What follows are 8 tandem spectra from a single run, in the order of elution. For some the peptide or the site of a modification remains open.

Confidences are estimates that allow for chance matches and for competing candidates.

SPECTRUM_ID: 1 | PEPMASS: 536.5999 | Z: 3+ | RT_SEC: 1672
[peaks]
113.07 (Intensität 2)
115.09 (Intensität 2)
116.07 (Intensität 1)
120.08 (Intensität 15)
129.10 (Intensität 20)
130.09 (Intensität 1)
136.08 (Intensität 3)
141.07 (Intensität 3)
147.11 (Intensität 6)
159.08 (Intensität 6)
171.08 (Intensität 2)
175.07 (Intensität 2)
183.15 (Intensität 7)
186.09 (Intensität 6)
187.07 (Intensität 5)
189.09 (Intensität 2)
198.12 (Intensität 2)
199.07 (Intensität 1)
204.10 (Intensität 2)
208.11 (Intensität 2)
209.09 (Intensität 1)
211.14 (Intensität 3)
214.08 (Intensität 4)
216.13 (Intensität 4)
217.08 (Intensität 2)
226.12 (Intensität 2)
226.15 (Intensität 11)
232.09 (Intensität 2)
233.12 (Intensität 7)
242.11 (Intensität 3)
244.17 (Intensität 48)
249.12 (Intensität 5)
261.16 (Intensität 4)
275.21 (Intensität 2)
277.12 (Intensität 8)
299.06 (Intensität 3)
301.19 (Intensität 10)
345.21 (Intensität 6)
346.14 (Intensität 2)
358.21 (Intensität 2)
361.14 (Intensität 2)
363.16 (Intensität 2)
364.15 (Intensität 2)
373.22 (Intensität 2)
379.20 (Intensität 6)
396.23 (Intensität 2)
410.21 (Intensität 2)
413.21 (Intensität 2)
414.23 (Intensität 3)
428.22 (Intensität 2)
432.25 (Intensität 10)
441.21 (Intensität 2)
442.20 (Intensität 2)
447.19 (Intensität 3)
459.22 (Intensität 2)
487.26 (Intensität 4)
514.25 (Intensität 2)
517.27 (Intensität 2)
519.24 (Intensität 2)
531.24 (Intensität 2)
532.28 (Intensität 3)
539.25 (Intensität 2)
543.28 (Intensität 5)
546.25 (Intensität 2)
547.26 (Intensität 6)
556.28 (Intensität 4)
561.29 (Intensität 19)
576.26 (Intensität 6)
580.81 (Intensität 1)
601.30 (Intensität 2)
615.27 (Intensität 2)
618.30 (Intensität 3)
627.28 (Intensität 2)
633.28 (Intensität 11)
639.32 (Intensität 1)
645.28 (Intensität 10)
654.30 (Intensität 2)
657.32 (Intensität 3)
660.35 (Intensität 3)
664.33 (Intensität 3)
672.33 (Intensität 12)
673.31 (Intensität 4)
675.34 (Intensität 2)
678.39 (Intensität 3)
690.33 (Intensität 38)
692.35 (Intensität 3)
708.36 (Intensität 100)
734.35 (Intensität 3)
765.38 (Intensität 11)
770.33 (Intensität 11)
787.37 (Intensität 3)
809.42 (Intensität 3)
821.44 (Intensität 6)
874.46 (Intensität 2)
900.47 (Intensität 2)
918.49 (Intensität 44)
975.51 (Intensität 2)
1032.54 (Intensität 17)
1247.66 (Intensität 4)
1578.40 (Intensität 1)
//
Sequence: [+57.0215]-SSESKNPLFESTPK (0.70)
What each peak is:
120.08: imm F
129.10: y1-H2O
130.09: y1-NH3
147.11: y1
171.08: internal-ST-H2O
183.15: internal-PL-CO
189.09: internal-ST
198.12: internal-SK-H2O
199.07: internal-SE-H2O
204.10: a2
211.14: internal-PL
214.08: b2-H2O
216.13: internal-SK
217.08: internal-SE
226.15: y2-H2O
232.09: b2
244.17: y2
249.12: internal-FE-CO
277.12: internal-FE
345.21: y3
346.14: internal-FES-H2O
358.21: internal-PLF
361.14: b3
364.15: internal-FES
414.23: y4-H2O
432.25: y4
459.22: internal-ESKN
487.26: internal-PLFE
543.28: y5-H2O
561.29: y5
576.26: b5
580.81: y10 2+
708.36: y6
770.33: b7-NH3
821.44: y7
918.49: y8
1032.54: y9
1247.66: y11

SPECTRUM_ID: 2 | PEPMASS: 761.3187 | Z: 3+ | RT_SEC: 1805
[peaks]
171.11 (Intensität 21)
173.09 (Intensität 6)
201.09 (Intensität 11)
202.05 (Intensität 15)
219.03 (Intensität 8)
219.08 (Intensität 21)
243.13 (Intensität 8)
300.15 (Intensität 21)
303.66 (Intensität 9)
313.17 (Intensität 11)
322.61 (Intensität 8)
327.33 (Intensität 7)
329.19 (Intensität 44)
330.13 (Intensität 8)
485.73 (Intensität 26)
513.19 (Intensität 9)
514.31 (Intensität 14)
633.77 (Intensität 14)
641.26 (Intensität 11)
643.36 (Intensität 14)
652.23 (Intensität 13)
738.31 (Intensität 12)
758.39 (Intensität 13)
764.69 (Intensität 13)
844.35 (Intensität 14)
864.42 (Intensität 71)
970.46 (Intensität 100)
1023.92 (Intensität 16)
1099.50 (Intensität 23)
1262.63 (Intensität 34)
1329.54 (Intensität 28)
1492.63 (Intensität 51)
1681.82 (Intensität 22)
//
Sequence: unknown

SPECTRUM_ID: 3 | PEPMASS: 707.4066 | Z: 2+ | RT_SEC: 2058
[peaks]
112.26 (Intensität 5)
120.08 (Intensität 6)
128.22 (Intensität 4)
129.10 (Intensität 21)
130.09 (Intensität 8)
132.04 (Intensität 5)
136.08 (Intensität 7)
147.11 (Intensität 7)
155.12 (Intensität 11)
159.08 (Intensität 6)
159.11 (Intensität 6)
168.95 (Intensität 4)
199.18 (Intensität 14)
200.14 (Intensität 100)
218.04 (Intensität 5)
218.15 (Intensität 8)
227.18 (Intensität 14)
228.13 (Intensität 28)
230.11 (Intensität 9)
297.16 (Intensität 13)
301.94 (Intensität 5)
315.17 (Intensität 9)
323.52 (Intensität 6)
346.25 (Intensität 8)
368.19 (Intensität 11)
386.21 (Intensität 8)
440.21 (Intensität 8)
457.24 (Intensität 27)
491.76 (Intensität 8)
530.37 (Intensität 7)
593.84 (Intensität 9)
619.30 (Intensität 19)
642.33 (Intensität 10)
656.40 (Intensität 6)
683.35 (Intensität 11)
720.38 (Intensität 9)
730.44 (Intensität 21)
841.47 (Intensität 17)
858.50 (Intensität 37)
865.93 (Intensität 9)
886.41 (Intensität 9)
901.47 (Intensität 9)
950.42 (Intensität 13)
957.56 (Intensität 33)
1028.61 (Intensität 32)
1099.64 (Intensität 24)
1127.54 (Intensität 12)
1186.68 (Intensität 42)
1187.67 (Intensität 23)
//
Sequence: [+57.0215]-GLSAAVQAEALKAK (0.60)
What each peak is:
129.10: y1-H2O
130.09: y1-NH3
147.11: y1
159.08: internal-SA
200.14: a2
218.15: y2
228.13: b2
230.11: internal-SAA
297.16: b3-H2O
315.17: b3
346.25: y3
368.19: b4-H2O
386.21: b4
457.24: b5
530.37: y5
593.84: y12 2+
730.44: y7
841.47: y8-NH3
858.50: y8
957.56: y9
1028.61: y10
1099.64: y11
1186.68: y12

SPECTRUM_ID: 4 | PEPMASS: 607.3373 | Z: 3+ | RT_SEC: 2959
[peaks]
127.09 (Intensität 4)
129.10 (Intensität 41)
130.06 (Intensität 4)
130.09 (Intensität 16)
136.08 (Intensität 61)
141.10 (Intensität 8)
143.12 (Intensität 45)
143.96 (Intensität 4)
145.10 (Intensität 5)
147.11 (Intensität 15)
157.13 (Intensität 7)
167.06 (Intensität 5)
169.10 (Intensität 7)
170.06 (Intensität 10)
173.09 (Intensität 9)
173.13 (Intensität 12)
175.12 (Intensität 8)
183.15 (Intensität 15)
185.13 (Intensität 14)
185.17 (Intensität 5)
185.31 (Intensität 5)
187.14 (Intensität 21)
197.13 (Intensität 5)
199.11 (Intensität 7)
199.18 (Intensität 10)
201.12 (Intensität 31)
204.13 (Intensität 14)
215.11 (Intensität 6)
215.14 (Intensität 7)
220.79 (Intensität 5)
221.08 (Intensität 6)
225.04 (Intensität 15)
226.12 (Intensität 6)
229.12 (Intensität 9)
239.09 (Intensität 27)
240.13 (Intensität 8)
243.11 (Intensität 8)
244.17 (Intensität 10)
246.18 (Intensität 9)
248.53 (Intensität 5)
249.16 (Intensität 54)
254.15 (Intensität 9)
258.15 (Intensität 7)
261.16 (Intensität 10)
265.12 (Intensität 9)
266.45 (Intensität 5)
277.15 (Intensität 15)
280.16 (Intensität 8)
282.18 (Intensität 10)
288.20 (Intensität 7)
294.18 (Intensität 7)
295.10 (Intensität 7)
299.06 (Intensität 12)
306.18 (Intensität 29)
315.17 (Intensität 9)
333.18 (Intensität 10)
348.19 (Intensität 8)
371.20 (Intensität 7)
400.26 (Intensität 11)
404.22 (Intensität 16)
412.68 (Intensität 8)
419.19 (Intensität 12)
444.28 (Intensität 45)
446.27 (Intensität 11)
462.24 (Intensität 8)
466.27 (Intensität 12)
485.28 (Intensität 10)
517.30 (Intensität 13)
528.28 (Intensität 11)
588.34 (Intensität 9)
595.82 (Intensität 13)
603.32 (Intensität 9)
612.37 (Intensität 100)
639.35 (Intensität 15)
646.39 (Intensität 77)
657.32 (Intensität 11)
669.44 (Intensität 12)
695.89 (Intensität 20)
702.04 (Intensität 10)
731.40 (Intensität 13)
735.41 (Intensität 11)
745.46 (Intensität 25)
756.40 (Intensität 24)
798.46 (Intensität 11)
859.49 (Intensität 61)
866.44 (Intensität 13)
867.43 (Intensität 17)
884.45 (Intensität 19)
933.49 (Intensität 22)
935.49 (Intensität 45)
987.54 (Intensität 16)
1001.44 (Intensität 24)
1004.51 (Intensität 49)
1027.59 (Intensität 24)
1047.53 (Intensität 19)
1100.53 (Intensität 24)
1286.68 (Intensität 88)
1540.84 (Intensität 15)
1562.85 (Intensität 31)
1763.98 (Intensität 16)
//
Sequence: SGLTALSYTQELRPGVK (0.99)
Modified residues: none; Cleavages seen: 10 of 16; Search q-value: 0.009; Order not fixed by the main ion series: S1-L3, T9-E11, L12-R13, P14-G15
What each peak is:
129.10: y1-H2O
130.09: y1-NH3
136.08: imm Y
147.11: y1
240.13: b3-H2O
246.18: y2
258.15: b3
400.26: y4
595.82: y10 2+
639.35: y11 2+
669.44: y6
695.89: y12 2+
731.40: y13 2+
1004.51: b10-H2O
1027.59: y9
1562.85: y14

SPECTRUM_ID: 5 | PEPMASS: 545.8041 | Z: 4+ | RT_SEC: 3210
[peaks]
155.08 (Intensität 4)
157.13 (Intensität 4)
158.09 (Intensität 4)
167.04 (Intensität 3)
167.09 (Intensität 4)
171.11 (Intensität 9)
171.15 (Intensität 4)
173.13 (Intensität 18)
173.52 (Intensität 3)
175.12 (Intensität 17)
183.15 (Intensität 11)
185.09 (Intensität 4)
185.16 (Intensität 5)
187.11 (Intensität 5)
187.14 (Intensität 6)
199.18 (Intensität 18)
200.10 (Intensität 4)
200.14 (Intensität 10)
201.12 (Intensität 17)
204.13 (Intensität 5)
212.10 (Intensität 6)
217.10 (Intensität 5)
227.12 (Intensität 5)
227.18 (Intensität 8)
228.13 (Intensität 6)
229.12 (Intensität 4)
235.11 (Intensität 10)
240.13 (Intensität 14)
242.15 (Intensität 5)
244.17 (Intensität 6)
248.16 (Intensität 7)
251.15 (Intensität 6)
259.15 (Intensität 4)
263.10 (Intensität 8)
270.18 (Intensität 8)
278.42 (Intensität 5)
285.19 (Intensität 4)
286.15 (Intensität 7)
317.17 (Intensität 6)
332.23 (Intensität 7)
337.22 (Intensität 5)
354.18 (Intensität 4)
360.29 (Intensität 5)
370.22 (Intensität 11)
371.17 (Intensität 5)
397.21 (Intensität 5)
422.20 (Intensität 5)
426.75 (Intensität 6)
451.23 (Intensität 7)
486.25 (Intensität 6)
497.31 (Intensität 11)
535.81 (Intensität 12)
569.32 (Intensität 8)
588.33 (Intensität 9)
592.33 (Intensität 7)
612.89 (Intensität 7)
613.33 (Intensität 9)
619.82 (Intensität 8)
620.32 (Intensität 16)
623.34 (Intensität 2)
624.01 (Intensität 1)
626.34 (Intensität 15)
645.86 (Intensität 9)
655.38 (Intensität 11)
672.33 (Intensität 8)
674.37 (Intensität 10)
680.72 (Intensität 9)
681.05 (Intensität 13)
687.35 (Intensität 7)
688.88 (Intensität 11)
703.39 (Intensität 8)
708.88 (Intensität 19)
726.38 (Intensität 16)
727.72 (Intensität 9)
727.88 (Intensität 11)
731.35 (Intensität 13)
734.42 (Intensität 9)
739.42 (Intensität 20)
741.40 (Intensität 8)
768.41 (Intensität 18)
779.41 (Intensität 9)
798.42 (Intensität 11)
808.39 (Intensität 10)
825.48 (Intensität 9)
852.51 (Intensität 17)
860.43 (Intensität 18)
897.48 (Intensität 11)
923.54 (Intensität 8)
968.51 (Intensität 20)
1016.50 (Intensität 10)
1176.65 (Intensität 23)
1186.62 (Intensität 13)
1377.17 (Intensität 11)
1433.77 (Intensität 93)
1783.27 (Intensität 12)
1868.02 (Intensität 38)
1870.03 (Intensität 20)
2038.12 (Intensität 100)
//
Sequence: AAGLADRLDLNFALIH[+57.0215]KER (0.50); else AAGLADRLDLNFALIHK[+57.0215]ER (0.15); else AAGLADRLDLNFALIHKE[+57.0215]R (0.10)
What each peak is, assuming the first:
158.09: y1-NH3
175.12: y1
200.10: b3
242.15: internal-AGL
286.15: y2-H2O
370.22: y5 2+
426.75: y6 2+
535.81: y8 2+
623.34: y15 3+
626.34: y4
739.42: y5
852.51: y6
923.54: y7
1868.02: y15
2038.12: y17

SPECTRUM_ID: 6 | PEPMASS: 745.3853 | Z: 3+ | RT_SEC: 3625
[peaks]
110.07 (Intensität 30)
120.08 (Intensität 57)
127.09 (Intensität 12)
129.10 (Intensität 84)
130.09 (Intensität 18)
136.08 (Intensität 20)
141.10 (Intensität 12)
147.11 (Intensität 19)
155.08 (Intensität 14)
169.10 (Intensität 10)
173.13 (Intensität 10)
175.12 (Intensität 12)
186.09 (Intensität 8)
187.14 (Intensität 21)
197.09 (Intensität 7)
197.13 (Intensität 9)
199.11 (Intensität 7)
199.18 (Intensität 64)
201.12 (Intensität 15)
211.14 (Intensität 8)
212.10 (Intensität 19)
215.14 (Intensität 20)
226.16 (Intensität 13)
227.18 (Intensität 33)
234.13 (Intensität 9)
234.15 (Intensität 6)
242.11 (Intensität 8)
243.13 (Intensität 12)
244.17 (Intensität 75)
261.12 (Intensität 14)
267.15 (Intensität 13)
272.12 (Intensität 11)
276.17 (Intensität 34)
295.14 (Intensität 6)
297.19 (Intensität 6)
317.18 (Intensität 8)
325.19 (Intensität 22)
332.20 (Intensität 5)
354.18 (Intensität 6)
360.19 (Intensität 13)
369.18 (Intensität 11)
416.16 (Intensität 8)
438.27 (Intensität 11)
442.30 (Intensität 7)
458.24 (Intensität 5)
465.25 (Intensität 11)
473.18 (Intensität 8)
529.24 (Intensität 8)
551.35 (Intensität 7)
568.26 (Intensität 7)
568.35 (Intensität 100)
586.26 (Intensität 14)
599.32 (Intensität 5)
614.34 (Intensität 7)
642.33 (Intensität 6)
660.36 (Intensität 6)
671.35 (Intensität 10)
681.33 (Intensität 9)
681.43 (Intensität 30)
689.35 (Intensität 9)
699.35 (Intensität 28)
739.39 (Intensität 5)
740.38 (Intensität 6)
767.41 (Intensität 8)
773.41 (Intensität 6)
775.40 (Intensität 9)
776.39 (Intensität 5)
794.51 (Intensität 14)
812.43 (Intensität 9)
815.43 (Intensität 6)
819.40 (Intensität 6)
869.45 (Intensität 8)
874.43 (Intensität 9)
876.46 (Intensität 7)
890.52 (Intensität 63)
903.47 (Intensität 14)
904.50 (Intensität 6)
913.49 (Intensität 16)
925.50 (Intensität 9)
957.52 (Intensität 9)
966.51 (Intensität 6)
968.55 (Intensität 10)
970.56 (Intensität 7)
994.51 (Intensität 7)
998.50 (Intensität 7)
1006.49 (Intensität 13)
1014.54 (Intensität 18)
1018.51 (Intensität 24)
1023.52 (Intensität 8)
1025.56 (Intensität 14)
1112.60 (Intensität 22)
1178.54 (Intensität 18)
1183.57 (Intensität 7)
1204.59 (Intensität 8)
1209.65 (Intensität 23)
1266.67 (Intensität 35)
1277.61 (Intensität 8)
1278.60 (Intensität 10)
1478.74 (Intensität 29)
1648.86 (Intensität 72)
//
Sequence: IILEEPYVVC[+57.0215]N[+0.9840]KGDVLDTR (0.85)
Modified residues: carbamidomethylation on C10 and deamidation on N11; Cleavages seen: 7 of 18; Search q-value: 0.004; Order not fixed by the main ion series: L3-V8, N11-K12, G13-D17
What each peak is:
136.08: imm Y
175.12: y1
199.18: a2
227.18: b2
276.17: y2
775.40: y7
957.52: b8
1018.51: y9
1178.54: y10
1277.61: y11

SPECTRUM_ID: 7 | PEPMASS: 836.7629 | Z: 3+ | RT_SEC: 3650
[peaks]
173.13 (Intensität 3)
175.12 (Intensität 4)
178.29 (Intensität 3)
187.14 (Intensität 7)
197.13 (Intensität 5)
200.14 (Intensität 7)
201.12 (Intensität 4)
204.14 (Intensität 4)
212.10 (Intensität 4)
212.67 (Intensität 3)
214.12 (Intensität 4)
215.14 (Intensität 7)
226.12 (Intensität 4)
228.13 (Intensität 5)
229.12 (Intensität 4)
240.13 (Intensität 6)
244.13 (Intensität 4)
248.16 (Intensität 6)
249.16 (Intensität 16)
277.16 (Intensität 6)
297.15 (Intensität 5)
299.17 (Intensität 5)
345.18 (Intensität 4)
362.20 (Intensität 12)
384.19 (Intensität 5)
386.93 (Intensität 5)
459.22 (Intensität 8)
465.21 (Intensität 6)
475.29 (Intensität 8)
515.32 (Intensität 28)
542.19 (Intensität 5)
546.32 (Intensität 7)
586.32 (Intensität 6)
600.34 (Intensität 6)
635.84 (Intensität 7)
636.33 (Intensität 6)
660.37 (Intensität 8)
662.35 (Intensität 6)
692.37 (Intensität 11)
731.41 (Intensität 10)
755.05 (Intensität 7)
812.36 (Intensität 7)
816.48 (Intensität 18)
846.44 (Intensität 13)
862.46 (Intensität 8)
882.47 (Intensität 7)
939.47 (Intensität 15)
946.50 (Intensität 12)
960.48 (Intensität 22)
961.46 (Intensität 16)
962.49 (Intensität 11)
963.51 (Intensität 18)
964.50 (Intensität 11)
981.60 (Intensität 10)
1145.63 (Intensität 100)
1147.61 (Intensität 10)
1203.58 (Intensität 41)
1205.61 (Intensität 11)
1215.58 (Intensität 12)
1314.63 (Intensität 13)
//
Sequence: YLDKATGLTLTQGWNN[+0.9840]ANALNTK (0.95)
Modified residues: deamidation on N16; Cleavages seen: 13 of 22; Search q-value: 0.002; Order not fixed by the main ion series: Y1-L2, D3-T6, G7-L8, L10-Q12, G13-W14, T22-K23
What each peak is:
248.16: y2
249.16: a2
277.16: b2
299.17: internal-NAL
345.18: y3-NH3
362.20: y3
475.29: y4
546.32: y5
660.37: y6
692.37: b6
731.41: y7
846.44: y8
862.46: b8
946.50: b9-NH3
960.48: y9
963.51: b9
1203.58: y11
1314.63: y12-NH3

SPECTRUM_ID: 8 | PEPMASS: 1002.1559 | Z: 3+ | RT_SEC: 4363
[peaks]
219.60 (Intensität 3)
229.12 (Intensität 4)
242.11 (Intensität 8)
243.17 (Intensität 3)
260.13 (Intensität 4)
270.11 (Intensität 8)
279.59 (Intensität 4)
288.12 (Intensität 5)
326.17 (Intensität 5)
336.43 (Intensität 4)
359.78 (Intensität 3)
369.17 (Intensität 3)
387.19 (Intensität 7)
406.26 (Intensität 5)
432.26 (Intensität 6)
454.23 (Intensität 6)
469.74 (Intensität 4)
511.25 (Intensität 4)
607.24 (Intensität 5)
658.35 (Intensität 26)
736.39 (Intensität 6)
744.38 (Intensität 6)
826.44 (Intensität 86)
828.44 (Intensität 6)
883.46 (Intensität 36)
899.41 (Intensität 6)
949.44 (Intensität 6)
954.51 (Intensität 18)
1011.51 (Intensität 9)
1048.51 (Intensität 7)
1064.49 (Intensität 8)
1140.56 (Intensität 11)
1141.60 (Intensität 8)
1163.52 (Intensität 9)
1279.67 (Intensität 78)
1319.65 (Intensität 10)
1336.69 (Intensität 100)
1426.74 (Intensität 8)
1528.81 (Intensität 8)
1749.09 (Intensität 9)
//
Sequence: ASEVASFEQVDVSATFPVE[+57.0215]QPAPESGLR (0.35)
What each peak is:
229.12: internal-EV
260.13: a3
270.11: b3-H2O
288.12: b3
369.17: b4-H2O
387.19: b4
432.26: y4
511.25: internal-PVE[+57.0215]Q
658.35: y6
826.44: y8
828.44: y15 2+
949.44: b9
954.51: y9
1048.51: b10
1140.56: y10
1163.52: b11
1319.65: y12-NH3
1336.69: y12

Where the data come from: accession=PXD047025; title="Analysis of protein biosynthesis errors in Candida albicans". The sample derives from Candida albicans. Glass-bead lysis, then 12% SDS-PAGE with 8 gel fractions per lane and in-gel tryptic digestion. C18 nanoLC with a 92 min gradient on a Q Exactive, DDA top-10 HCD. Reinjections used exclusion lists of the most abundant peptides. Recorded for this sample: strain: T0; genotype: wild type; material: cells; medium: YPD; time: exponential phase (OD 1.0-1.5). Digestion enzyme: trypsin. These spectra were measured on Q Exactive.